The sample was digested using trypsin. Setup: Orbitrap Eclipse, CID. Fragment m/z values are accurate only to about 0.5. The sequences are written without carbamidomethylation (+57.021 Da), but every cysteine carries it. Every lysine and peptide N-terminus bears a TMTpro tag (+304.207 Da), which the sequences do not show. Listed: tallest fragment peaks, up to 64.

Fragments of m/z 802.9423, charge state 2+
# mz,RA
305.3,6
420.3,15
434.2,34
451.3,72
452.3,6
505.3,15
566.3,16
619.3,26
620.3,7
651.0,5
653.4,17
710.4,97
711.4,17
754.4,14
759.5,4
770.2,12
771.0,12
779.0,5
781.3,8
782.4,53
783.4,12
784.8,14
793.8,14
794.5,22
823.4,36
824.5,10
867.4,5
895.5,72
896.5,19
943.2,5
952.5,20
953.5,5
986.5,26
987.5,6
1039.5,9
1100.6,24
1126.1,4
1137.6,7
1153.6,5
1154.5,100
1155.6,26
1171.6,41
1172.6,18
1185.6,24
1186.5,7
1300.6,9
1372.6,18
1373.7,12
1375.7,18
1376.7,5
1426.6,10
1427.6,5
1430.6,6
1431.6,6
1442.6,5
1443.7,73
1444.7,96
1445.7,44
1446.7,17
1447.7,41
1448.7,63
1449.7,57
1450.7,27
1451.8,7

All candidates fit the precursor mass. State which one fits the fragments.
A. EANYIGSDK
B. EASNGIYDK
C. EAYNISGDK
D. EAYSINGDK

It is A, EANYIGSDK. The number of matched b and y ions is 16 for A, 8 for B, 12 for C and 8 for D.

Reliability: very high
Ion assignments:
- b1, 434.2
- y1, 451.3
- y1 iso1, 452.3
- b2, 505.3
- y2, 566.3
- b3, 619.3
- b3 iso1, 620.3
- y3, 653.4
- y4, 710.4
- y4 iso1, 711.4
- a4, 754.4
- b4, 782.4
- b4 iso1, 783.4
- precursor-H2O 2+, 793.8
- y5, 823.4
- y5 iso1, 824.5
- a5, 867.4
- b5, 895.5
- b5 iso1, 896.5
- b6, 952.5
- b6 iso1, 953.5
- y6, 986.5
- y6 iso1, 987.5
- b7, 1039.5
- y7, 1100.6
- b8-NH3, 1137.6
- y8-H2O, 1153.6
- b8, 1154.5
- b8 iso1, 1155.6
- y8, 1171.6
- y8 iso1, 1172.6